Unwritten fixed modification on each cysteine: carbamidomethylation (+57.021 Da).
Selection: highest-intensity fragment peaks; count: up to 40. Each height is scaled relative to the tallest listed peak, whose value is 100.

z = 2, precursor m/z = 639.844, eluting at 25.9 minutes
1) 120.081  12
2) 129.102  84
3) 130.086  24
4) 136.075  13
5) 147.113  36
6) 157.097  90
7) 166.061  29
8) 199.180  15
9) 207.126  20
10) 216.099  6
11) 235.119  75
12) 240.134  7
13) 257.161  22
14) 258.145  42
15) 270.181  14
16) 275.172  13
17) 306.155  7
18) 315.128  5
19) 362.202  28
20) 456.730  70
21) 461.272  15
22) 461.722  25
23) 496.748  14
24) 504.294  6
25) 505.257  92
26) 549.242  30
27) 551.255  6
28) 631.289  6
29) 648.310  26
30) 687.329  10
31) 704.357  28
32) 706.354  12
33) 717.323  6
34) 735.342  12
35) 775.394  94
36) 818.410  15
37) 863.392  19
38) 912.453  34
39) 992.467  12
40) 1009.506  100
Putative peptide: [Carbamyl]-LLPHANEVSQK
Reliability: 90%
Modified residues: carbamylation on the N-terminus
Share of listed intensity explained: 85%
Bonds covered: 9 of 10
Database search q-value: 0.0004
From protein: Apolipoprotein A-IV (APOA4, P06727)
Location: 113-123
Species: Homo sapiens
Observed mass: 1277.673 Da
Order not shown by the fragments: N6-E7
Matched peaks: 1009.51 (y9), 775.39 (y7), 505.26 (y9 2+), 157.10 (b1), 129.10 (a1), 235.12 (int. PH), 456.73 (y8 2+), 258.15 (y2-NH3), 147.11 (y1), 912.45 (y8), 549.24 (int. PHANE), 704.36 (y6), 362.20 (y3), 648.31 (int. PHANEV), 130.09 (y1-NH3), 257.16 (y2-H2O), 207.13 (int. PH-CO), 461.27 (y4), 818.41 (b7), 270.18 (b2), 496.75 (y9-NH3 2+), 275.17 (y2), 687.33 (y6-NH3), 306.16 (int. PHA), 504.29 (b4), 216.10 (int. SQ), 315.13 (int. ANE)

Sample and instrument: The sample material stems from Homo sapiens. Experimental condition: material: serum; clinical group: HLA-conferred type 1 diabetes risk. The protein sample was treated with trypsin for digestion. Instrument: Q Exactive HF; fragmentation: HCD.